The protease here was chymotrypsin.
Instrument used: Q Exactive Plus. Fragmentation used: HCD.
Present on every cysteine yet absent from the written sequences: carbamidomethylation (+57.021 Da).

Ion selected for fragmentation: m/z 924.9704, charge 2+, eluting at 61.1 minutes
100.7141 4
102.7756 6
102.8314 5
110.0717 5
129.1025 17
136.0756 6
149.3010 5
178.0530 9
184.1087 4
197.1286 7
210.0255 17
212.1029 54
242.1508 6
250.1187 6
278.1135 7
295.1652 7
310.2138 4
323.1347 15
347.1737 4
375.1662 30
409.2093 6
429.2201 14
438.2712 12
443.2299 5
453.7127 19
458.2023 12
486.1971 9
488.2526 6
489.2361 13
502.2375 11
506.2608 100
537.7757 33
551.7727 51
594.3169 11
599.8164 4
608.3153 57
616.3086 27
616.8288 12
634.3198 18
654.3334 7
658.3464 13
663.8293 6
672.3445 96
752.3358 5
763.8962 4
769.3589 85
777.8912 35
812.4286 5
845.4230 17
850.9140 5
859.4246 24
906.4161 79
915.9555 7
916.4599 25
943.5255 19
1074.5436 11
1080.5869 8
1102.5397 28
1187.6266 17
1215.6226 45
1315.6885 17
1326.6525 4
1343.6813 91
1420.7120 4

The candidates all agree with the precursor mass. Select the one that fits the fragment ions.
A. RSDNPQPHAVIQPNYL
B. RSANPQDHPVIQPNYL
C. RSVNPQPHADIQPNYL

Option B: RSANPQDHPVIQPNYL. Ion matches (b and y): 13 for A, 21 for B and 13 for C.

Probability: 99%
Annotated peaks: H immonium (110.0717), Y immonium (136.0756), int(NP-CO) (184.1087), int(PV) (197.1286), int(NP) (212.1029), int(IQ) (242.1508), int(NY-CO) (250.1187), int(NY) (278.1135), y2 (295.1652), int(PVI) (310.2138), int(PNY) (375.1662), y3 (409.2093), b4 (429.2201), int(PVIQ) (438.2712), b8²⁺ (453.7127), y4-H2O (488.2526), y4-NH3 (489.2361), b9²⁺ (502.2375), y4 (506.2608), b10²⁺ (551.7727), b11²⁺ (608.3153), y5 (634.3198), b6 (654.3334), b12-NH3²⁺ (663.8293), b12²⁺ (672.3445), b7-NH3 (752.3358), b7 (769.3589), b14²⁺ (777.8912), b15-NH3²⁺ (850.9140), b15²⁺ (859.4246), b8 (906.4161), p-NH3²⁺ (916.4599), y8 (943.5255), a10 (1074.5436), y9 (1080.5869), b10 (1102.5397), a11 (1187.6266), b11 (1215.6226), a12 (1315.6885), b12-NH3 (1326.6525), b12 (1343.6813), y12 (1420.7120)